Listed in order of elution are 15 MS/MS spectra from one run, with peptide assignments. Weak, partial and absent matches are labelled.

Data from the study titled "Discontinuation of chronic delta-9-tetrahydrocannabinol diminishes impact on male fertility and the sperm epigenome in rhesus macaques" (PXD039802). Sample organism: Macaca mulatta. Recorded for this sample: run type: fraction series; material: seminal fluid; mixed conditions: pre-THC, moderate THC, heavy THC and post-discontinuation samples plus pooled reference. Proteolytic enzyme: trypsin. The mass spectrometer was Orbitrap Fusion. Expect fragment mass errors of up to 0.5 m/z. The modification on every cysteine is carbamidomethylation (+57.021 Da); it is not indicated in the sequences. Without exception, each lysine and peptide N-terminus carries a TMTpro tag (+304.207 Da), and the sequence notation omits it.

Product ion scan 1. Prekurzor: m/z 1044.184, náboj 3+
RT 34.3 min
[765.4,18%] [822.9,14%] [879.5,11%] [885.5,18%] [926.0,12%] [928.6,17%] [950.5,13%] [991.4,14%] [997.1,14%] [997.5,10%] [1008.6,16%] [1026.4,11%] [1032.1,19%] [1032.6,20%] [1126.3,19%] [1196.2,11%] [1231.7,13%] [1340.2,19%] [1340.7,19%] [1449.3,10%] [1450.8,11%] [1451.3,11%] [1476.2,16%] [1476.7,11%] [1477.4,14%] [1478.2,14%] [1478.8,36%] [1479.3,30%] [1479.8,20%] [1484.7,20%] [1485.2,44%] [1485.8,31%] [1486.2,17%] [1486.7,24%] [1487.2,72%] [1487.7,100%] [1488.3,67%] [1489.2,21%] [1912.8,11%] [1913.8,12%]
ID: GSYQSSSTEERQPNHEENSVQK via the M+1 peak
Estimated probability: 85%
Alternatives: something else (15%)
Molecular formula: C117[13C]14H207N35[15N]4O49 | Explained intensity: 22% | Observed mass: 3129.530 Da (M+1 peak)
Assignments: y10 1485.8, b21^2 1340.2, b17^2 1126.3, y4 765.4, y12^2 885.5, b14^2 928.6, y6 1008.6, b12^2 822.9, b15^2 997.1, b9 1231.7, y5 879.5

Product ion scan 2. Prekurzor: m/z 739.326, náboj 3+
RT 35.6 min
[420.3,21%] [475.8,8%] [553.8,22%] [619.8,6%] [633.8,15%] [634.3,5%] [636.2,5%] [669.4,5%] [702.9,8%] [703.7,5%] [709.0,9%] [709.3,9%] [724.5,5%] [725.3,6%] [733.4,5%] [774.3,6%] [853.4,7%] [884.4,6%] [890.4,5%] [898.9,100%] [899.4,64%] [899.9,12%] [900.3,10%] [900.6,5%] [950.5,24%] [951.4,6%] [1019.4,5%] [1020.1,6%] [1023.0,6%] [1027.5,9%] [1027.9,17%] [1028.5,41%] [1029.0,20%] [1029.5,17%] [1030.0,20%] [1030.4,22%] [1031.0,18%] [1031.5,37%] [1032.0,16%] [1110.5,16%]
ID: N[Deamidated]GRPCSECPPSYGGGCR
Estimated probability: 95%
Molecular formula: C82[13C]7H139N27[15N]2O31S3 | Explained intensity: 38% | Observed mass: 2214.956 Da
Assignments: y16^2 898.9, y9 950.5, b7^2 553.8, b1 420.3, y10 1110.5, b8^2 633.8, y9^2 475.8, y8 853.4, b13^2 884.4, y9 13C 951.4, p-H2O^3 733.4, y6 669.4

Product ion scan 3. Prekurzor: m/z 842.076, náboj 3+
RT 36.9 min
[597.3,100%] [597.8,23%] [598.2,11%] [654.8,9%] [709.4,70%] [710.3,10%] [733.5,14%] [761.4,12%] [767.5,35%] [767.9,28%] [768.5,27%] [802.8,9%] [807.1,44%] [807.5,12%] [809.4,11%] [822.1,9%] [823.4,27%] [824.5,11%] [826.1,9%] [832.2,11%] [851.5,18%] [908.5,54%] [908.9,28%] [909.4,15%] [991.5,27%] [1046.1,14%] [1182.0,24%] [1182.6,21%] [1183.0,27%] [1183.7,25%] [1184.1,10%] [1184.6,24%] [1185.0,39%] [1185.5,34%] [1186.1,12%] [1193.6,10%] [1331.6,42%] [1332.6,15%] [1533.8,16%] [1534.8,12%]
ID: ECDNPAPQN[Deamidated]GGASCPGRK
Estimated probability: 90%
Molecular formula: C90[13C]14H168N28[15N]4O36S2 | Explained intensity: 52% | Observed mass: 2523.206 Da
Assignments: y9^2 597.3, b3 709.4, y15^2 908.5, b9 1331.6, y12^2 767.5, b6 991.5, b4 823.4, y14^2 851.5, y12 1533.8, b9 13C 1332.6, y17^2 1046.1, y4 761.4, y12 13C 1534.8, b4 13C 824.5, b3 13C 710.3, y9 1193.6, y10^2 654.8, y13^2 or b13^2 802.8

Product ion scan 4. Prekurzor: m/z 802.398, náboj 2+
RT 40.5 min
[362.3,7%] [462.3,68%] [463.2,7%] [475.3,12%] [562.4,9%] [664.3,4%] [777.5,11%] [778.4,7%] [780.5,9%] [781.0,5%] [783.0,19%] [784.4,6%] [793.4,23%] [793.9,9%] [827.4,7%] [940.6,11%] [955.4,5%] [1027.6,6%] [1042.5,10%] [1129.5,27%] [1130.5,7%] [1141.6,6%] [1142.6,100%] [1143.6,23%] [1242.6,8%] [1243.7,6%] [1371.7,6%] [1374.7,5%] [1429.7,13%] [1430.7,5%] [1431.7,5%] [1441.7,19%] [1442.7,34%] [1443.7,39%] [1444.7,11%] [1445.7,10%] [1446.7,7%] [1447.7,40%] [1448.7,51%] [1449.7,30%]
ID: GISSQYSN[Deamidated]TGER
Estimated probability: 98%
Molecular formula: C60[13C]7H107N17[15N]2O26 | Explained intensity: 54% | Taxon: Macaca mulatta | Observed mass: 1602.781 Da
Assignments: b8 1142.6, y4 462.3, y10 1129.5, p-H2O^2 793.4, b8 13C 1143.6, b11 1429.7, b2 475.3, b5 777.5, b6 940.6, y9 1042.5, b3 562.4, y11 1242.6, y7 827.4, y10 13C 1130.5, y4 13C 463.2, b5 13C 778.4, b1 362.3, b9 1243.7, b7 1027.6, b11 13C 1430.7, y8 955.4, y6 664.3

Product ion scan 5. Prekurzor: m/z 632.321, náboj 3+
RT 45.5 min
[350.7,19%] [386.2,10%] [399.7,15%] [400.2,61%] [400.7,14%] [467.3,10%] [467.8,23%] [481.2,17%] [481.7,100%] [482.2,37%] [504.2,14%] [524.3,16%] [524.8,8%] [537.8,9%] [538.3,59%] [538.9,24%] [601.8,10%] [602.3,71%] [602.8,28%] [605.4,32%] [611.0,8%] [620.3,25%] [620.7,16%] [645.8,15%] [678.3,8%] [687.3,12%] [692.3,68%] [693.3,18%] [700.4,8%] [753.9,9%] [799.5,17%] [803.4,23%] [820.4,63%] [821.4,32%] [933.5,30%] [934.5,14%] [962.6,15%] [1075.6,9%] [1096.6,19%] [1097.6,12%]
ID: HEQ[Deamidated]VYIQSTDVDR
Estimated probability: 95%
Molecular formula: C75[13C]7H128N20[15N]2O29 | Explained intensity: 72% | Observed mass: 1893.941 Da
Assignments: b5^2 481.7, b7^2 602.3, y6 692.3, y7 820.4, b4^2 400.2, b6^2 538.3, y5 605.4, y7 13C 821.4, y8 933.5, b11^2 or y7-NH3 803.4, b3^2 350.7, y9 1096.6, y6 13C 693.3, b4 799.5, b5 962.6, b8^2 645.8, y8 13C 934.5, y4 504.2, y9 13C 1097.6, y8^2 467.3, b6 1075.6, b10^2 753.9, b3 700.4

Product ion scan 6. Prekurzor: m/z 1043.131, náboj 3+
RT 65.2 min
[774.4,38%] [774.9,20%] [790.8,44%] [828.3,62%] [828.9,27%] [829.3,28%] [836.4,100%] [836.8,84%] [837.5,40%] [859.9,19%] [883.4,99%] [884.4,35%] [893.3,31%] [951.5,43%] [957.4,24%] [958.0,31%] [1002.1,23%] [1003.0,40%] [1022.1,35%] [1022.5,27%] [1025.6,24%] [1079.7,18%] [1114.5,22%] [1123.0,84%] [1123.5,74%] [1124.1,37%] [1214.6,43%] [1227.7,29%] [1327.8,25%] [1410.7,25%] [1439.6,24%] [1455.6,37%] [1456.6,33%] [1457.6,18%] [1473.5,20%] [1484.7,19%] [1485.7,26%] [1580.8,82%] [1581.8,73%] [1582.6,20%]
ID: SCESN[Deamidated]SPFPVHPGTAECCTTEGLER
Estimated probability: 85%
Alternatives: something else (15%)
Molecular formula: C122[13C]7H200N34[15N]2O48S3 | Explained intensity: 39% | Taxon: Macaca mulatta | Observed mass: 3126.371 Da
Assignments: b5 883.4, y20^2 1123.0, y14 1580.8, y14 13C 1581.8, y14^2 790.8, b8 1214.6, b11^2 774.4, b5 13C 884.4, b10 1410.7, b21^2 1327.8, y17^2 957.4, b16^2 1002.1, y19^2 1079.7

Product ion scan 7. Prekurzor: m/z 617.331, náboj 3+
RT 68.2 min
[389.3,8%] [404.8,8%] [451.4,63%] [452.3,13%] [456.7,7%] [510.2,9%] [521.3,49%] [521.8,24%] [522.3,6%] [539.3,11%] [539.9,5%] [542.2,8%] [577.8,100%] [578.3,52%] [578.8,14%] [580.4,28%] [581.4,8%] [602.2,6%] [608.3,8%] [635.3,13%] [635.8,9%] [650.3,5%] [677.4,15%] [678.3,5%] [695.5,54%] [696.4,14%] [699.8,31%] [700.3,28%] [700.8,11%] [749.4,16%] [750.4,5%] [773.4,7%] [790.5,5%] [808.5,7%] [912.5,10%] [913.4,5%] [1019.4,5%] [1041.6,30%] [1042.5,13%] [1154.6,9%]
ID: TDVEYEIDEK via the M+1 peak
Estimated probability: 99%
Molecular formula: C69[13C]14H131N13[15N]4O29 | Explained intensity: 70% | Taxon: Macaca mulatta | Observed mass: 1848.971 Da (M+1 peak)
Assignments: b7^2 577.8, y1 451.4, y3 695.5, b2 or b6^2 521.3, b9^2 699.8, b6 1041.6, y2 580.4, b4 749.4, y3-H2O 677.4, y3 13C 696.4, b8^2 635.3, b6 13C 1042.5, y1 13C 452.3, b5 912.5, b7 1154.6, y4^2 404.8, y2 13C 581.4, y4 808.5, b5^2 456.7, b4 13C 750.4, y3-H2O 13C 678.3, y4-H2O 790.5, b5 13C 913.4

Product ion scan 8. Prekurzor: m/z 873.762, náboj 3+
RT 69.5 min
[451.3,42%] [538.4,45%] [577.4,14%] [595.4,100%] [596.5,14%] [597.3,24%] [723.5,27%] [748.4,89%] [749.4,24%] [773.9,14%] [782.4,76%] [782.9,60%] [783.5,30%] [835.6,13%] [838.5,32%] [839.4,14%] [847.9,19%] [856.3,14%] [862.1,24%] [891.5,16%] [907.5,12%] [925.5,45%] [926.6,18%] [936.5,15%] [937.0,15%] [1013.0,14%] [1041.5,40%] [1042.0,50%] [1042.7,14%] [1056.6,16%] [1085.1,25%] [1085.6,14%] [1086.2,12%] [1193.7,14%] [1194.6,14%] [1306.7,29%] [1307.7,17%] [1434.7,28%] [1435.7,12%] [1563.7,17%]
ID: DQTVSDNELQEMSDQGSK
Estimated probability: 99%
Molecular formula: C94[13C]14H177N25[15N]4O43S | Explained intensity: 77% | Taxon: Macaca mulatta | Observed mass: 2618.264 Da
Assignments: y3 595.4, b4 748.4, b11^2 782.4, y6 925.5, y2 538.4, y1 451.3, b16^2 1041.5, y5 838.5, b9 1306.7, b10 1434.7, y4 723.5, b17^2 1085.1, b8^2 597.3, b4 13C 749.4, b12^2 847.9, y6 13C 926.6, b9 13C 1307.7, b11 1563.7, y7 1056.6, b13^2 891.5, y14^2 936.5, y3-H2O 577.4, y3 13C 596.5, b8 1193.7, y5 13C 839.4, b15^2 1013.0, y12^2 or b5 835.6, b10 13C 1435.7, y6-H2O 907.5

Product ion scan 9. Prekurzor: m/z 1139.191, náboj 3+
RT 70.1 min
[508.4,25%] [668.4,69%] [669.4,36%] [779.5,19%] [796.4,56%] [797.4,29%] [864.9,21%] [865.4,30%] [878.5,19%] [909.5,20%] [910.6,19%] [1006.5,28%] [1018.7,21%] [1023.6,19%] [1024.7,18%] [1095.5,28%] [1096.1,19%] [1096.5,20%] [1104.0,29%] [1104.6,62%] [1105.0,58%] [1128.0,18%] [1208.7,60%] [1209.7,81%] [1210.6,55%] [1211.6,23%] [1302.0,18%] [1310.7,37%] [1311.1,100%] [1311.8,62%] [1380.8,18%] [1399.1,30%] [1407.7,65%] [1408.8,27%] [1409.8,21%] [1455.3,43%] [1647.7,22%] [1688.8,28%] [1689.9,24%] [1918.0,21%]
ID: TDVSGNCGIGDSGYTQ[Deamidated]CEADNLQCGK
Estimated probability: 60%
Alternatives: TDVSGNCGIGDSGYTQCEADNLQCGK via the M+1 peak (15%); something else (25%)
Observed mass: 3414.551 Da
Assignments (top candidate): y8 1209.7, y3 668.4, y17^2 1104.6, b9 1208.7, y4 796.4, y8 13C 1210.6, b22^2 1310.7, y3 13C 669.4, y4 13C 797.4, b18^2 1104.0, b8 1095.5, y6-NH3 1006.5, y2 508.4, b16 1918.0, y12^2 864.9, y15^2 1018.7, y5 909.5, y4-NH3 779.5, b6 878.5, y6 1023.6, b11 1380.8, b22-H2O^2 or b22-NH3^2 1302.0

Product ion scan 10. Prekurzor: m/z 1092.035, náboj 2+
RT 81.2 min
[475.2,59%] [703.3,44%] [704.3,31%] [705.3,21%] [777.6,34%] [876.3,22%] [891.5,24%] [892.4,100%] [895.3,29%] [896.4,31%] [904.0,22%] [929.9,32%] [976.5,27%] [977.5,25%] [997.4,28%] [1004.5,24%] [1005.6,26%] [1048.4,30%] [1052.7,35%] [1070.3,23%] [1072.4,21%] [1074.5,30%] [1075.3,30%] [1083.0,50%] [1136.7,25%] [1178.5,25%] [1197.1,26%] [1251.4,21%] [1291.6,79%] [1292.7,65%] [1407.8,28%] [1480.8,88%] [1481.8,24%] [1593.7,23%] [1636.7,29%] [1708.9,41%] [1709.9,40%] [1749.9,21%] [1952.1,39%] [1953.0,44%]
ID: EITEN[Deamidated]LMATGDLDQDGR
Estimated probability: 90%
Molecular formula: C83[13C]7H148N22[15N]2O36S | Explained intensity: 61% | Observed mass: 2182.055 Da
Assignments: b5 892.4, b11 1480.8, y12 1291.6, y12 13C 1292.7, y4 475.2, p-H2O^2 1083.0, y6 703.3, b15 13C 1953.0, b13 1708.9, b13 13C 1709.9, b15 1952.1, b4 777.6, y15 1636.7, y9 976.5, b6 1005.6, b7 1136.7, y11 1178.5, b11 13C 1481.8, y16 1749.9

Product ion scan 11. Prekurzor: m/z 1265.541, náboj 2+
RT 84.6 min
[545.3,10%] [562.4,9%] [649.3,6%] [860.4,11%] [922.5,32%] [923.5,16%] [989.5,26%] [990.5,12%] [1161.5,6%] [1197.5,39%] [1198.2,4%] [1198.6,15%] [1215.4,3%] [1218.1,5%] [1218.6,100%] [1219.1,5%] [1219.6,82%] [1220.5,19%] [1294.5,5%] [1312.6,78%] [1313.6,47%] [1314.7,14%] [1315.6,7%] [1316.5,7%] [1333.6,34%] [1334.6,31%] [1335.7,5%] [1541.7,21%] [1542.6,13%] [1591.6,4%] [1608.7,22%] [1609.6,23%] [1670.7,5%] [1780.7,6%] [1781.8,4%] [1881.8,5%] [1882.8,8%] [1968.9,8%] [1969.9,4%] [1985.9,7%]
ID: AWSTGDCDN[Deamidated]GGDEWEQEIR
Estimated probability: 99%
Molecular formula: C99[13C]7H153N27[15N]2O41S | Explained intensity: 77% | Observed mass: 2529.067 Da
Assignments: y10 1218.6, b9 1312.6, b9 13C 1313.6, b8 1197.5, y11 1333.6, b6 922.5, y11 13C 1334.6, y7 989.5, y13 13C 1609.6, y13 1608.7, b12 1541.7, b6 13C 923.5, b12 13C 1542.6, y7 13C 990.5, y6 860.4, y4 545.3, b2 562.4, y17 1968.9, b15 1985.9, y9 1161.5, b3 649.3, y15 1780.7, b13 1670.7, b9-H2O 1294.5, y16 1881.8, y17 13C 1969.9, y13-NH3 1591.6, y15 13C 1781.8

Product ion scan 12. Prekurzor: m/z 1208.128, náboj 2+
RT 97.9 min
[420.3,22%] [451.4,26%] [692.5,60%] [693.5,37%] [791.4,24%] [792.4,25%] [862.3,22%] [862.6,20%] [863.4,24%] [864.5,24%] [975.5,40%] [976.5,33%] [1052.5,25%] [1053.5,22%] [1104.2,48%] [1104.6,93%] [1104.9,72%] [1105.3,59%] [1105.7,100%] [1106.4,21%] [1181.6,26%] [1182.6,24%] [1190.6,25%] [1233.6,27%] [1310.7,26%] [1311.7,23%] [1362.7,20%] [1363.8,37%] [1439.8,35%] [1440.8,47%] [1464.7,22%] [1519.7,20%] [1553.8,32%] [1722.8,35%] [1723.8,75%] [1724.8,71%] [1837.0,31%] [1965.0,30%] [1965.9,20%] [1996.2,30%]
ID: DIEEAIEEETSGDLQK via the M+1 peak
Estimated probability: 99%
Molecular formula: C90[13C]14H170N20[15N]4O40 | Explained intensity: 38% | Observed mass: 2414.241 Da (M+1 peak)
Assignments: b7 1104.6, y3 692.5, b6 975.5, y10 1439.8, b13 1722.8, b8 1233.6, y9 1310.7, y1 451.4, y8 1181.6, y7 1052.5, y5 864.5, y8 13C 1182.6, b4 791.4, y9 13C 1311.7, b1 420.3, b5 862.3, b9 1362.7

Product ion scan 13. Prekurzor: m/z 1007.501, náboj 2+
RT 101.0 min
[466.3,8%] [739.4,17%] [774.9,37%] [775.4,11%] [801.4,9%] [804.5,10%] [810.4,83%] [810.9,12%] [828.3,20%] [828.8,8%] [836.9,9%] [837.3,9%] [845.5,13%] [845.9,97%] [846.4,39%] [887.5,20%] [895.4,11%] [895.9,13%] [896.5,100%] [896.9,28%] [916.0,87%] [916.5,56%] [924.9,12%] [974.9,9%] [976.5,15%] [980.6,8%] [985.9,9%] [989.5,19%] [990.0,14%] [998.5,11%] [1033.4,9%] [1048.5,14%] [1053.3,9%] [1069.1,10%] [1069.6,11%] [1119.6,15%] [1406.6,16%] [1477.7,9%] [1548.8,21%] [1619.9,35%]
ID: ATLDVDEAGTEAAAATGF
Estimated probability: 90%
Molecular formula: C80[13C]7H137N19[15N]2O33 | Explained intensity: 16% | Observed mass: 2012.987 Da
Assignments: b14 1619.9, b13 1548.8, b11 or y15-H2O 1406.6, b8 1119.6, b7 1048.5, p-H2O^2 998.5, y10 895.4, b5 804.5, b12 1477.7, y5 466.3

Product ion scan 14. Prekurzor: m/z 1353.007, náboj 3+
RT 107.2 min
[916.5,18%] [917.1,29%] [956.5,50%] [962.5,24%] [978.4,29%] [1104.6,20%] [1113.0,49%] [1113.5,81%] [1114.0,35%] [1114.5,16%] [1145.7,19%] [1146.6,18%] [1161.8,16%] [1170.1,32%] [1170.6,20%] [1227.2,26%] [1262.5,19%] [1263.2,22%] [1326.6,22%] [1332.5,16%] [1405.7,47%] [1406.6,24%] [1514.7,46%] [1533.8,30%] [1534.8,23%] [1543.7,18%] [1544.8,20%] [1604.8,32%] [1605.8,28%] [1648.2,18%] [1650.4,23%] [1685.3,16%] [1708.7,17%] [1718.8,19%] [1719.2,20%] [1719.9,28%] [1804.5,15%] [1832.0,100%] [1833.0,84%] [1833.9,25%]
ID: SAGTAELDDQIQANLPDEQ[Deamidated]VLSEEEIDENFK
Estimated probability: 30%
Alternatives: SAGTAELDDQIQANLPDEQVLSEEEIDENFK via the M+1 peak (30%); SAGTAELDDQIQAN[Deamidated]LPDEQVLSEEEIDENFK (10%); SAGTAELDDQIQANLPDEQVLSEEEIDEN[Deamidated]FK (5%); something else (25%)
Observed mass: 4055.999 Da
Assignments (top candidate): b15 1832.0, b15 13C 1833.0, y16^2 1113.5, y5 956.5, b11 1405.7, b13 1604.8, y17^2 1170.1, b12 1533.8, b13 13C 1605.8, y18^2 1227.2, b11 13C 1406.6, b12 13C 1534.8, y20^2 1326.6, y16-H2O^2 1104.6, y10 13C 1544.8, y27^2 1719.2, y19^2 1262.5, y10 1543.7, b15^2 or b7-H2O 916.5

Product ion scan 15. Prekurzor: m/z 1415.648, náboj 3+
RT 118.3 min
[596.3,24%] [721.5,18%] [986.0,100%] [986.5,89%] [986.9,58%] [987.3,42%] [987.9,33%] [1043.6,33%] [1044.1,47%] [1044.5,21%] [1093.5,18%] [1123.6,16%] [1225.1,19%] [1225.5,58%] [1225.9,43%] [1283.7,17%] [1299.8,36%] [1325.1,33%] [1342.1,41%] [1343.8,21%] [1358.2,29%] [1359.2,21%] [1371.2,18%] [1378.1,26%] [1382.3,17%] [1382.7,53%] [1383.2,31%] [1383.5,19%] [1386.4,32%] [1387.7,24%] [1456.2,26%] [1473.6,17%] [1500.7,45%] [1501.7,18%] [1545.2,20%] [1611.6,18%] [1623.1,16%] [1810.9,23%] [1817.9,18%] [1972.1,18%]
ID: EASECEEEGFSICVEVN[Deamidated]GKEQTMSECEAGALR
Estimated probability: 75%
Alternatives: something else (25%)
Observed mass: 4243.922 Da
Assignments: y15^2 986.0, b19^2 1382.7, y16^2 1043.6, y22-H2O^2 1378.1, y21^2 1343.8, y25-NH3^2 or y25-H2O^2 1545.2, b4 721.5, y17^2 1093.5, y10 1123.6